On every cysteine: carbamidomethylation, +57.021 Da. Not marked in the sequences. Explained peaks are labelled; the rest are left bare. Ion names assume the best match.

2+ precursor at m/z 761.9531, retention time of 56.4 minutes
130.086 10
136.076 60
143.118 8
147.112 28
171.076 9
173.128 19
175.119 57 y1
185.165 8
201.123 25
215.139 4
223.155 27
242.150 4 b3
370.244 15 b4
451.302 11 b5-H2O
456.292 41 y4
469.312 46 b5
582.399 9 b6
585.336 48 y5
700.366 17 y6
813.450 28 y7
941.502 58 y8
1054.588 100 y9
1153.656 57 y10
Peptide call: AGIKVIQIDEPAIR
Confidence: confident, 99%
Theoretical neutral mass: 1521.8879 Da
Precursor error: +2.5 ppm
Explained intensity: 71%
Neutral mass: 1521.892 Da
Stretches of unproven order: A1-I3, P11-I13

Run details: Digestion enzyme: trypsin. These spectra were measured on Q Exactive.